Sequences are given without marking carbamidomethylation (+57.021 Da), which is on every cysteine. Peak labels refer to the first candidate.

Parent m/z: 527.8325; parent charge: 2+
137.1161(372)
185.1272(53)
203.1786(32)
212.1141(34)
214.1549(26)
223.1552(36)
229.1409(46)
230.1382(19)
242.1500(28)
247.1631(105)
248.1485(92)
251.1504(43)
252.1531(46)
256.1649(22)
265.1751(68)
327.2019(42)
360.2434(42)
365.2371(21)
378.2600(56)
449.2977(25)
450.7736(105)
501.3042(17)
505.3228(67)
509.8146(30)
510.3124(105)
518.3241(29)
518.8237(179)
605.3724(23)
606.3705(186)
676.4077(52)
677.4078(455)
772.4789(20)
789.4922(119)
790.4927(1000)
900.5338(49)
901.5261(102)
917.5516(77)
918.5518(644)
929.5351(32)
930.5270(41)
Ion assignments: -
Interpretation: unknown
Neutral mass: 1053.650 Da

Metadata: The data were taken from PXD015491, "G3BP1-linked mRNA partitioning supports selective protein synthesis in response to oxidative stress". The sample is from Homo sapiens. The study asks how the stress granule nucleator G3BP1 partitions mRNAs and proteins under arsenite-induced oxidative stress in prostate cancer PC-3 cells. For proteomics, APEX proximity labelling compared heavy SILAC cells expressing APEX-G3BP1 with light SILAC cells expressing empty APEX vector, with or without arsenite. Biotinylated proteins were pulled down with streptavidin and the light and heavy samples were mixed per run. Sample details: strain: PC-3; material: cells; extract: streptavidin pull-down of APEX-biotinylated proteins; silac mix: light empty-vector APEX control and heavy APEX-G3BP1. The protease used was trypsin. Acquired on Orbitrap Fusion Lumos with HCD.